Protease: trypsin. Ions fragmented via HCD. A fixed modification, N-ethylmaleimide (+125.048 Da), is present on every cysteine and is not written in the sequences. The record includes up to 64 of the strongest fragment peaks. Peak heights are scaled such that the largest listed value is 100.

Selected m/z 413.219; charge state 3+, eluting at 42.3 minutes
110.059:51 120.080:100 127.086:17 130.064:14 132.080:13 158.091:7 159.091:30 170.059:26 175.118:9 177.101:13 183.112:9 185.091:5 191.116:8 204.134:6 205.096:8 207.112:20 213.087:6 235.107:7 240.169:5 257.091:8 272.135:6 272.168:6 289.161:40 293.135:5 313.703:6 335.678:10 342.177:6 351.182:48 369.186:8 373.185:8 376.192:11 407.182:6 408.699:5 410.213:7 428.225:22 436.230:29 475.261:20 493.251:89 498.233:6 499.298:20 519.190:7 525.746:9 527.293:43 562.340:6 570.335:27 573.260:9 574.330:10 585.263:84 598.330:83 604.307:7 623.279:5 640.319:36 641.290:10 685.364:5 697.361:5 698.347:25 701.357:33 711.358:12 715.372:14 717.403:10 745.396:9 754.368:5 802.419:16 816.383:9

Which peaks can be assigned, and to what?
| m/z | ion |
|---|---|
| 120.080 | imm F |
| 158.091 | y(1)-NH3 |
| 175.118 | y(1) |
| 177.101 | int. FG-CO |
| 185.091 | int. PS |
| 205.096 | int. FG |
| 272.135 | y(3)-NH3 |
| 289.161 | y(3) |
| 410.213 | b(4)-H2O |
| 428.225 | b(4) |
| 436.230 | y(4) |
| 493.251 | y(5) |
| 499.298 | a(5) |
| 527.293 | b(5) |
| 570.335 | a(6) |
| 598.330 | b(6) |
| 640.319 | y(6) |
| 711.358 | y(7) |
| 717.403 | a(7) |
| 745.396 | b(7) |
| 802.419 | b(8) |

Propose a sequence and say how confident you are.
1. RPSSVAFGFGGR (prob. 0.99)

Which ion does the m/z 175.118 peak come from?
The peak at m/z 175.118 comes from y(1), that is, the last residue (R), charge 1+.